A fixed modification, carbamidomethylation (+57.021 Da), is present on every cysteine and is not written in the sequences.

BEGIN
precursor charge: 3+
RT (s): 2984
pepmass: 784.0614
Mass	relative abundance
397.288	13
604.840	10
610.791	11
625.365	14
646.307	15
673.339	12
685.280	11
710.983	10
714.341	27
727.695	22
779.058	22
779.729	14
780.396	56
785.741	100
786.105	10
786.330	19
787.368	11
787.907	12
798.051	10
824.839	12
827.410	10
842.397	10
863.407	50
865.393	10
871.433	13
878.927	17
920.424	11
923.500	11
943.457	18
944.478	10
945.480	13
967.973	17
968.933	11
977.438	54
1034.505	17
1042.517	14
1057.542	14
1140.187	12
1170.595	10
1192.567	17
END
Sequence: AVLINNPSNPCGAVYPEEHLR
Confidence in the match: 0.90
Other candidates: none in contention
Formula: C102H160N30O32S; Error: +3.7 ppm; Intensity explained: 39%; Bonds covered: 8 of 20; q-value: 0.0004; Measured neutral mass: 2349.162 Da; Residues the ladder does not order: A1-I4, P7-N9, P10-C11, G12-A13, P16-R21
Assigned peaks: 780.396: y6; 943.457: y7; 1042.517: y8; 1170.595: y10; 714.341: y12^2; 863.407: y15^2; 920.424: y16^2; 977.438: y17^2; 397.288: b4; 625.365: b6; 923.500: b9; 968.933: y17-NH3^2

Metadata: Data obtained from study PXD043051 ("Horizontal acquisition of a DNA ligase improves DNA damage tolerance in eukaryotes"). The sample was taken from Adineta vaga. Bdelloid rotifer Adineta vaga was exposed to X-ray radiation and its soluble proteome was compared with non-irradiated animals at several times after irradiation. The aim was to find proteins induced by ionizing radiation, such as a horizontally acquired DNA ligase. Conditions of this sample: material: whole animal soluble protein extract. Proteolysis: trypsin. The experiment used timsTOF Pro as its mass spectrometer.